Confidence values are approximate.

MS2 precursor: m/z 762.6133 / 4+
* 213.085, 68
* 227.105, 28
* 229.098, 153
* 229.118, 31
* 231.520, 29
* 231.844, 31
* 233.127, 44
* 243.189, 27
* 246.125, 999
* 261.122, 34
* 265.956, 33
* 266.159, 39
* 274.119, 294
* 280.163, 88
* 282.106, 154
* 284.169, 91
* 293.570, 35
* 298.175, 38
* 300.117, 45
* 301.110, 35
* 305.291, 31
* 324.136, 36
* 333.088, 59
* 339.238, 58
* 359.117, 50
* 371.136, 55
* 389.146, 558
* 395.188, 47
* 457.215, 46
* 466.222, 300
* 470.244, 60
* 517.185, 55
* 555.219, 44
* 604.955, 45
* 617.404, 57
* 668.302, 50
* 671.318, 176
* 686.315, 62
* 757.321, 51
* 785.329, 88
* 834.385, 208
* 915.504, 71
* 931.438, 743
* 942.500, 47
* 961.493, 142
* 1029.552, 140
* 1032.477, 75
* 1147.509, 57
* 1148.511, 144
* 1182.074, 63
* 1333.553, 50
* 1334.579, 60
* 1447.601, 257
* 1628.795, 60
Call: C[Carbamidomethyl]LDPSLPLKGFSWVGGGEDTPYSNWHK, 90%
Formula: C139H199N35O41S; Monoisotopic mass: 3046.4283 Da; Precursor error: -1.4 ppm; From protein: Complement component C1q receptor (CD93, Q9NPY3); Protein positions: 104-130; Protein's organism: Homo sapiens; Order not fixed by the main ion series: C1-L2, P4-L6, P7-V14, G17-E18, S23-N24, H26-K27
Marked peaks:
* 213.085, 68 [internal DP]
* 227.105, 28 [?]
* 229.098, 153 [?]
* 229.118, 31 [internal LD]
* 231.520, 29 [?]
* 231.844, 31 [?]
* 233.127, 44 [internal PY-CO]
* 243.189, 27 [?]
* 246.125, 999 [a2]
* 261.122, 34 [internal PY]
* 265.956, 33 [?]
* 266.159, 39 [y2-H2O]
* 274.119, 294 [b2]
* 280.163, 88 [internal PSL-H2O]
* 282.106, 154 [internal DPS-H2O]
* 284.169, 91 [y2]
* 293.570, 35 [?]
* 298.175, 38 [internal PSL]
* 300.117, 45 [internal DPS]
* 301.110, 35 [internal GGGE]
* 305.291, 31 [?]
* 324.136, 36 [?]
* 333.088, 59 [?]
* 339.238, 58 [internal PLK]
* 359.117, 50 [internal GGED]
* 371.136, 55 [b3-H2O]
* 389.146, 558 [b3]
* 395.188, 47 [?]
* 457.215, 46 [y7-H2O^2]
* 466.222, 300 [y7^2]
* 470.244, 60 [y3]
* 517.185, 55 [?]
* 555.219, 44 [b5-H2O]
* 604.955, 45 [?]
* 617.404, 57 [?]
* 668.302, 50 [b6-H2O]
* 671.318, 176 [y5]
* 686.315, 62 [b6]
* 757.321, 51 [?]
* 785.329, 88 [internal PYSNWH]
* 834.385, 208 [y6]
* 915.504, 71 [?]
* 931.438, 743 [y7]
* 942.500, 47 [?]
* 961.493, 142 [?]
* 1029.552, 140 [?]
* 1032.477, 75 [y8]
* 1147.509, 57 [y9]
* 1148.511, 144 [?]
* 1182.074, 63 [?]
* 1333.553, 50 [y11]
* 1334.579, 60 [?]
* 1447.601, 257 [y13]
* 1628.795, 60 [?]

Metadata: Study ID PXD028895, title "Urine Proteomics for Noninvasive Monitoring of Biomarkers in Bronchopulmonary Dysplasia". Sample: Homo sapiens. Recorded for this sample: material: urine; time: within 72 hours of birth; extract: MStern Blotting tryptic digest. The protease used was trypsin. Precursors were fragmented using HCD; instrument: Q Exactive.